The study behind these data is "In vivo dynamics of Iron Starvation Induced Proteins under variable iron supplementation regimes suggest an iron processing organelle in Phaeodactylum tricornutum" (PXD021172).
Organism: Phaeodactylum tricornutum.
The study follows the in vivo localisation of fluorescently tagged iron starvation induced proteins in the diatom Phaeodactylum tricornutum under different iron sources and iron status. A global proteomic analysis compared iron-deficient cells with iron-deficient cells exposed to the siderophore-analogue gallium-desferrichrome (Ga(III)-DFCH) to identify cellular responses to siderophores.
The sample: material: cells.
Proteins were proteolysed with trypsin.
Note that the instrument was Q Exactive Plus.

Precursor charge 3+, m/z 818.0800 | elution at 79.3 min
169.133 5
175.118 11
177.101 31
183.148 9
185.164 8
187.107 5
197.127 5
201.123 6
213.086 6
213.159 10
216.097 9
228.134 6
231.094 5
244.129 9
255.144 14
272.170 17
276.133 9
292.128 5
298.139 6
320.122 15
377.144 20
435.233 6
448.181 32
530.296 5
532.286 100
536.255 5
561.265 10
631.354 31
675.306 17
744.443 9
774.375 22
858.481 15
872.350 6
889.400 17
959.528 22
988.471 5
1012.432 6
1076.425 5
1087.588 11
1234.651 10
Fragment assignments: 169.13 int(VP-CO) | 175.12 y(1) | 177.10 a(1) | 185.16 int(LV-CO) | 197.13 int(VP) | 201.12 int(VT) | 213.16 int(LV) | 216.10 int(TN) | 228.13 int(LN) | 255.14 y(2)-NH3 | 272.17 y(2) | 276.13 int(FQ) | 292.13 a(2) | 320.12 b(2) | 377.14 b(3) | 435.23 y(3) | 448.18 b(4) | 532.29 y(4) | 561.27 b(5) | 631.35 y(5) | 675.31 b(6) | 744.44 y(6) | 774.38 b(7) | 858.48 y(7) | 889.40 b(8) | 959.53 y(8) | 988.47 b(9) | 1087.59 y(9) | 1234.65 y(10)
Best hit: [Carbamidomethyl]-FDGALNVDVTEFQTNLVPYPR 0.70 or none of these 0.30
Precursor neutral mass: 2451.218 Da